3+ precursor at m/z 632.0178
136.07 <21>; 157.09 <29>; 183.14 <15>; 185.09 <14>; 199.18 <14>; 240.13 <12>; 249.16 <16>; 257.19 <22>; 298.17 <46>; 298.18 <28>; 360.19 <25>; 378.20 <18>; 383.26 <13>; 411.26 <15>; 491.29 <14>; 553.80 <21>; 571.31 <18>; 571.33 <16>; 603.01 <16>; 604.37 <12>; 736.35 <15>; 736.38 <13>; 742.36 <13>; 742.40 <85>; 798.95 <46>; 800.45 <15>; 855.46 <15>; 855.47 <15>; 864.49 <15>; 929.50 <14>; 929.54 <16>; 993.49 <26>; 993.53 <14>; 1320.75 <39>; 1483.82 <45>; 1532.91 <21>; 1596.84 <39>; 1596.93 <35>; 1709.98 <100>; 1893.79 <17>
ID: SPLLYTLIEKTM[+15.9949]QNVK 0.99
Formula: C85H144N20O26S | Share of listed intensity explained: 68% | Bonds covered: 9 of 15 | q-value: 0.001 | Measured neutral mass: 1893.032 Da | Order taken from the database: T6-L7, T11-K16
Fragment assignments:
y6 736.35
y7 864.49
y8 993.49
y9^2 553.80
y11 1320.75
y12 1483.82
y12^2 742.40
y13 1596.84
y13^2 798.95
y14 1709.98
y14^2 855.47
y15^3 603.01
b2 185.09
b3 298.18
b4 411.26
y5-CH4SO 571.31
y6-NH3^2 360.19
y8-CH4SO 929.50
b10-NH3^2 571.33
a2 157.09
a4 383.26
internal LYT 378.20
internal LLYT 491.29

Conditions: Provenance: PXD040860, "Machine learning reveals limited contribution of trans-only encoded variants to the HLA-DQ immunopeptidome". The analysed material came from Homo sapiens. Sample conditions: run type: fraction series; strain: IHW09013; material: HLA-homozygous B lymphoblastoid cells; medium: RPMI with 15% fetal bovine serum and sodium pyruvate; extract: HLA-DQ-bound peptides (SPVL3 antibody affinity eluate); fraction: RP-HPLC fraction 28. The peptides went into the measurement without being digested by a protease. Mass spectrometer used: TripleTOF 5600.